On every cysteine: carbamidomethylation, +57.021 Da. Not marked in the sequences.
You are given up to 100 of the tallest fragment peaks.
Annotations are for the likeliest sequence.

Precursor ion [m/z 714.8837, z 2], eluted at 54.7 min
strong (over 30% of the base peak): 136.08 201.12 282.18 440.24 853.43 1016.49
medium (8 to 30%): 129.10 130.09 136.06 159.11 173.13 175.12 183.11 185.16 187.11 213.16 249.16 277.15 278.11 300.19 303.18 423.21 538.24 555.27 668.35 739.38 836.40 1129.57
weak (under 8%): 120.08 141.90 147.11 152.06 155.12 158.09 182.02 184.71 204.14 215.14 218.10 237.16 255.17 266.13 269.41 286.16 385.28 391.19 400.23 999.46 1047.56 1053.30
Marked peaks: 175.12 is y1; 303.18 is y2; 440.24 is y3; 555.27 is y4; 668.35 is y5; 739.38 is y6; 853.43 is y7; 1016.49 is y8; 1129.57 is y9; 201.12 is b2; 300.19 is b3; 158.09 is y1-17; 423.21 is y3-17; 538.24 is y4-17; 836.40 is y7-17; 999.46 is y8-17; 183.11 is b2-18; 282.18 is b3-18; 173.13 is a2; 159.11 is int. SV-28; 185.16 is int. VI-28; 187.11 is int. SV; 213.16 is int. VI; 249.16 is int. IY-28; 266.13 is int. HQ; 277.15 is int. IY; 278.11 is int. YN; 391.19 is int. IYN; 136.08 is imm(Y)
Ranking:
1) ISVIYNAIDHQR, almost certain
Modifications: none
Chemical formula: C63H101N19O19
Monoisotopic mass: 1427.7521 Da
Mass error: +0.5 ppm
Backbone bonds with an ion: 10 of 11
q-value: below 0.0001
Source protein: Lipopolysaccharide core biosynthesis glycosyl transferase (wabG, B4F125)
Location: 172-183
Taxon: Proteus mirabilis
Precursor neutral mass: 1427.753 Da
Residues whose order the peaks leave open: I1-S2

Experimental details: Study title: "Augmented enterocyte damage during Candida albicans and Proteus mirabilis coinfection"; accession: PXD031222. The study covers Candida albicans and Proteus mirabilis HI4320. Sample conditions: strain: HI4320; medium: KBM cell culture medium; treatment: none (unconditioned medium); time: 5 h. The digesting enzyme was trypsin. What were the spectra measured on? Q Exactive HF.